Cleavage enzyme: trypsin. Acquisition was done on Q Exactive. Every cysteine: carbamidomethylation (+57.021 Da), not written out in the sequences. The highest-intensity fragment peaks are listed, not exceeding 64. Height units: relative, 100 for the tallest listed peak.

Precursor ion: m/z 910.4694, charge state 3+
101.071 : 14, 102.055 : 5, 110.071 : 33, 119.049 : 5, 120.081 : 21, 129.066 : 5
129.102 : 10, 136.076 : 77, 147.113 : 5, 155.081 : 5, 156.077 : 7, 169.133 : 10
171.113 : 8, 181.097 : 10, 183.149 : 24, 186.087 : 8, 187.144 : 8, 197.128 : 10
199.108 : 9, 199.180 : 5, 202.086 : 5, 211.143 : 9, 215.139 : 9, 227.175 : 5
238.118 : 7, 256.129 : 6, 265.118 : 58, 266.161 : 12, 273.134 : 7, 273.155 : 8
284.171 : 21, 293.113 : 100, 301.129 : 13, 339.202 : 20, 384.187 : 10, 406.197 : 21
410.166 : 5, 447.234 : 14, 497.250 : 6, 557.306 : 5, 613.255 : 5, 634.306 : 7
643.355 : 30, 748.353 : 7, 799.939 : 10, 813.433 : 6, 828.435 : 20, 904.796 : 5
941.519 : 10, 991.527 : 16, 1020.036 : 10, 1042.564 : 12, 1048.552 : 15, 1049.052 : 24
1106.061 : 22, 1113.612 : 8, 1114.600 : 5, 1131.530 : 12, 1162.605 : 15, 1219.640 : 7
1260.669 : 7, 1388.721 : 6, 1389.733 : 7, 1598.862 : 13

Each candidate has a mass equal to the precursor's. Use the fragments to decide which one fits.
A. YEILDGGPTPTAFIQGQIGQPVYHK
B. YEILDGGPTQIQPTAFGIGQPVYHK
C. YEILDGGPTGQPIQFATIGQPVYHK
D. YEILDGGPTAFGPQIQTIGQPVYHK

YEILDGGPTGQPIQFATIGQPVYHK, labeled C. For the b and y ions, the match counts are 15 for A, 15 for B, 23 for C and 16 for D.

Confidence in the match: 0.99
Assignments: 293.113 -> b(2), 136.076 -> Imm-Y, 265.118 -> a(2), 110.071 -> Imm-H, 643.355 -> y(5), 183.149 -> internal PI-CO, 1049.052 -> y(20)++ isotope, 1106.061 -> y(21)++, 406.197 -> b(3), 284.171 -> y(2), 120.081 -> Imm-F, 339.202 -> internal QPI, 828.435 -> y(7), 991.527 -> y(18)++, 1048.552 -> y(20)++, 1162.605 -> y(22)++, 447.234 -> y(3), 101.071 -> Imm-Q, 1598.862 -> y(14), 301.129 -> internal YH, 1042.564 -> y(9), 266.161 -> y(2)-H2O, 1131.530 -> b(11), 941.519 -> y(8), 384.187 -> internal PTGQ, 197.128 -> internal PV, 1020.036 -> y(19)++, 169.133 -> internal PV-CO, 181.097 -> internal PT-H2O, 799.939 -> y(14)++, 129.102 -> y(1)-H2O, 199.108 -> internal PT, 211.143 -> internal PI, 215.139 -> internal TI, 186.087 -> internal GQ, 1113.612 -> y(10), 171.113 -> internal IG, 187.144 -> internal TI-CO, 238.118 -> internal GPT-H2O, 748.353 -> b(7), 273.134 -> internal YH-CO, 1389.733 -> y(12) isotope, 1260.669 -> y(11), 634.306 -> b(5), 256.129 -> internal GPT, 497.250 -> internal PVYH, 1388.721 -> y(12), 102.055 -> Imm-E, 904.796 -> parent-NH3+++, 557.306 -> y(10)++, 155.081 -> internal GP, 147.113 -> y(1), 199.180 -> internal IL-CO, 227.175 -> internal IL